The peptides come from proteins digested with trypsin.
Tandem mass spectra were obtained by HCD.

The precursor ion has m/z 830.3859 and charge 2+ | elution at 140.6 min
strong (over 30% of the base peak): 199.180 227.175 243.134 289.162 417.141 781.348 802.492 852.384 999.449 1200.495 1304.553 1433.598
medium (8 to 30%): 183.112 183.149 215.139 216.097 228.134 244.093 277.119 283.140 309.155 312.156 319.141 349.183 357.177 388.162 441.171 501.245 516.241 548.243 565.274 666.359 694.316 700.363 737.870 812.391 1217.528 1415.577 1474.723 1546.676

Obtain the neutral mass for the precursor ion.
It is 1658.757 Da, since (m/z − 1.00728) × 2 gives that value.

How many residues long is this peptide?
Peptide length = 14 residues.

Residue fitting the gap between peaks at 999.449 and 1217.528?
That is a gap of 218.079, so it matches tryptophan (W) with dioxidation (residue mass 218.069).

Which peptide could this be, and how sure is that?
ILESW(diox)FASEFEGGR - 0.90

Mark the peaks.
199.180	a2
215.139	int(LE-CO)
227.175	b2
243.134	int(LE)
244.093	int(EGG)
277.119	int(EF)
289.162	y3
548.243	y5-NH3
565.274	y5
694.316	y6
781.348	y7
852.384	y8
999.449	y9
1200.495	y10-NH3
1217.528	y10
1304.553	y11
1415.577	y12-H2O
1433.598	y12
1546.676	y13

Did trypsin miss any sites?
Missed cleavages: none.

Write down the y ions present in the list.
y3, y5, y6, y7, y8, y9, y10, y11, y12 and y13.